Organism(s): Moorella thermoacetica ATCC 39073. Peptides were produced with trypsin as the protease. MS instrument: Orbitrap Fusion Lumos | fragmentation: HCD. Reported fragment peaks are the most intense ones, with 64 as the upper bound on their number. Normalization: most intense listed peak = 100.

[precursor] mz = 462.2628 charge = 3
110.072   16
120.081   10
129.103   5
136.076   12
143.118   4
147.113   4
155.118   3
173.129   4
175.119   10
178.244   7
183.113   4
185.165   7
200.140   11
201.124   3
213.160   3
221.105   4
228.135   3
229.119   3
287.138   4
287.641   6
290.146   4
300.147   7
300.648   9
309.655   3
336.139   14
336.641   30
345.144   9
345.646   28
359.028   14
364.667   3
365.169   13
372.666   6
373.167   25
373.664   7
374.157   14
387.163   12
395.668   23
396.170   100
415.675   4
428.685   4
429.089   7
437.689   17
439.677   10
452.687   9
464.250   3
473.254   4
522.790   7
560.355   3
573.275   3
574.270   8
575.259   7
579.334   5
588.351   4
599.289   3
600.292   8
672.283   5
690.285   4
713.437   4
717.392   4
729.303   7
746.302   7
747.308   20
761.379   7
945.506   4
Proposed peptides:
1. NLLVEVEGLKN(+0.98)R (fair, 80%)
2. something unlisted (speculative, 20%)
Neutral mass: 1383.767 Da
Peaks accounted for: 200.140 = a2, 175.119 = y1, 522.790 = y9(2+), 579.334 = y10(2+), 290.146 = y2, 588.351 = y5, 717.392 = y6, 945.506 = y8, 473.254 = y8(2+), 228.135 = b2, 464.250 = y8-H2O(2+)